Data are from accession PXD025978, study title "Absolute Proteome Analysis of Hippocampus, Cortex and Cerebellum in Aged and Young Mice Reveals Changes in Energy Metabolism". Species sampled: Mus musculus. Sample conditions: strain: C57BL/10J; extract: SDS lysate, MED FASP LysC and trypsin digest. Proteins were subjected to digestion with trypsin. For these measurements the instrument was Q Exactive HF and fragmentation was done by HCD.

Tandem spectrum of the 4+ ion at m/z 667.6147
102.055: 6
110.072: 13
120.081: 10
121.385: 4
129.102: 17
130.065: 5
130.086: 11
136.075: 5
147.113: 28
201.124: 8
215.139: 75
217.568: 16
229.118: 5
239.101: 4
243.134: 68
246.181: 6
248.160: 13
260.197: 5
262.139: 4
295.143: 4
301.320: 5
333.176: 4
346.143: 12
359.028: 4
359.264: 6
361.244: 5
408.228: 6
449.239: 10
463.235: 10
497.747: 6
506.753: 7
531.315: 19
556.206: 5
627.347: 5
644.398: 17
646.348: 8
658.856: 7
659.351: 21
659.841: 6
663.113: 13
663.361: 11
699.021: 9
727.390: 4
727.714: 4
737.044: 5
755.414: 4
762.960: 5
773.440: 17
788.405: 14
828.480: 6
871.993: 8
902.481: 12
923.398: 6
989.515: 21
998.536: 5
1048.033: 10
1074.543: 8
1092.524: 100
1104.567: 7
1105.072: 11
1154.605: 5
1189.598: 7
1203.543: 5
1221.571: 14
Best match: FNRALADHSMAQTPRLIDGIVLTK - good, 90%
Monoisotopic mass: 2666.4326 Da
Error: -1.1 ppm
Explained intensity: 31%
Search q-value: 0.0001
From protein: Signal recognition particle receptor subunit alpha (Srpra, Q9DBG7)
Protein's organism: Mus musculus
Order taken from the database: F1-D7, A11-G19
What each peak is:
110.072 H immonium
120.081 F immonium
129.102 y1-H2O
130.086 y1-NH3
147.113 y1
248.160 y2
361.244 y3
463.235 b8++
497.747 b9-H2O++
506.753 b9++
627.347 y17+++
663.113 p-H2O++++
663.361 p-NH3++++
699.021 b19+++
762.960 y14++
788.405 b7
828.480 y15++
871.993 y16++
989.515 y18-NH3++
1048.033 b19++
1104.567 b20++
1105.072 b20++ isotope